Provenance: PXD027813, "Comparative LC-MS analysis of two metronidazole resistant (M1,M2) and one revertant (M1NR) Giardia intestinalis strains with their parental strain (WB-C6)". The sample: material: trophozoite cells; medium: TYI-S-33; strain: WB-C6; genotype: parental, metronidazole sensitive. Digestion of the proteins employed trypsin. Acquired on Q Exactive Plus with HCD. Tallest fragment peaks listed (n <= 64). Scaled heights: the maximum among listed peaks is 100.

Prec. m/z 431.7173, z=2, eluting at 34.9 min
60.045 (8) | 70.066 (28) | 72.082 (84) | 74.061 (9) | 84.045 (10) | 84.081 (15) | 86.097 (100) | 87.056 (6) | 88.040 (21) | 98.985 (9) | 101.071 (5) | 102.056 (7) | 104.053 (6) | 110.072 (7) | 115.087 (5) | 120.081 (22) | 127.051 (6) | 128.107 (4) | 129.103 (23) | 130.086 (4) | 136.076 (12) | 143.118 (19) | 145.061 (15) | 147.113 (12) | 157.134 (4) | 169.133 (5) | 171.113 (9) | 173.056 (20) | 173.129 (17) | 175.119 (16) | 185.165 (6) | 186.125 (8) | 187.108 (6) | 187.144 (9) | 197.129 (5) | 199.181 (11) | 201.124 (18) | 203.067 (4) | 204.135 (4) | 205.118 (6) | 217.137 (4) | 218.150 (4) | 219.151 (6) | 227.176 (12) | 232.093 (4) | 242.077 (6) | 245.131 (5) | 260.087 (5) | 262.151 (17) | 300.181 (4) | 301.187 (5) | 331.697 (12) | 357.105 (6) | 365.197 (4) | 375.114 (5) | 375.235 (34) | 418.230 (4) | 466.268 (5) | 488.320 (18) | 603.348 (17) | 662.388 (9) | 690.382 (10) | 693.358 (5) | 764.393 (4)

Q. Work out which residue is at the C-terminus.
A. Residue: arginine (R).

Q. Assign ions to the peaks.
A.
175.119 y1 +R
262.151 y2 +S
375.235 y3 +L
488.320 y4 +I
603.348 y5 +D
690.382 y6 +S
173.056 b2 +DG
260.087 b3 +S
375.114 b4 +D
365.197 y7-H2O²⁺
242.077 b3-H2O
357.105 b4-H2O
88.040 a1
145.061 a2
232.093 a3
60.045 imm(S)
86.097 imm(L/I)

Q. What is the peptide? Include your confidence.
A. DGSDILSR
P(correct): 99%